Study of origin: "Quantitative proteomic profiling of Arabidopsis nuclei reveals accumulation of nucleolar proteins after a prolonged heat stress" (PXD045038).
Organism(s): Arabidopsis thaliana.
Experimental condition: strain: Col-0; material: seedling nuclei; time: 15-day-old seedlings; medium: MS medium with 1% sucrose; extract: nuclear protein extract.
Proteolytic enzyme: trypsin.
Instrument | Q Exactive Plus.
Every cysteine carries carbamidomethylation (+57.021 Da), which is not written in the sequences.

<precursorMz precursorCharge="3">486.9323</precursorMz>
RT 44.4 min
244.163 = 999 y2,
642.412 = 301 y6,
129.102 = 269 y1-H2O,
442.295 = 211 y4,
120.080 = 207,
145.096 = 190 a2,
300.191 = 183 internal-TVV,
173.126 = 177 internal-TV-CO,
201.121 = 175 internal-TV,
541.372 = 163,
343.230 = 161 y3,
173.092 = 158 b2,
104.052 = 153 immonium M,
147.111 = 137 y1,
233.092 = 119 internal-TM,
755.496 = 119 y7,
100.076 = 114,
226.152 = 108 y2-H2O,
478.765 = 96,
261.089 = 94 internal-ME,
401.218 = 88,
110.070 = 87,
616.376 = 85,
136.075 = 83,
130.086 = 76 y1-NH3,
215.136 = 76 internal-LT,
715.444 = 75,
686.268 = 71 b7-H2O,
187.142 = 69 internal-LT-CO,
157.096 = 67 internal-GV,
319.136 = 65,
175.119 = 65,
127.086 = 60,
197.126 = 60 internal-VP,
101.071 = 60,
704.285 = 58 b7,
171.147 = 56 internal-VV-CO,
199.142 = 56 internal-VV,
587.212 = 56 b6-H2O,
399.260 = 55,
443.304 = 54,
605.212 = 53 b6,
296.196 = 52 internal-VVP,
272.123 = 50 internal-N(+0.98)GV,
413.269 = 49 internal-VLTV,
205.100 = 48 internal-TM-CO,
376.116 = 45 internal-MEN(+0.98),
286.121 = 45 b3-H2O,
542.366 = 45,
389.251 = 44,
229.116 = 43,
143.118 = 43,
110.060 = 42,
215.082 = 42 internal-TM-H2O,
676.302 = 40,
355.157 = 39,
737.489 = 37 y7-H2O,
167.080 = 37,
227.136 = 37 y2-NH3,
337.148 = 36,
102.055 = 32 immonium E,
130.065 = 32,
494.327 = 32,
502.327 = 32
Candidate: ATMEN(+0.98)GVLTVVVPK [probable, 95%]
Mods: deamidation on N5 | Formula: C64H111N15O21S | Theoretical neutral mass: 1457.7800 Da | Mass error: -3.4 ppm | Matched intensity: 72% | Neutral mass: 1457.775 Da | Order not shown by the fragments: A1-T2, M3-G6, T9-V10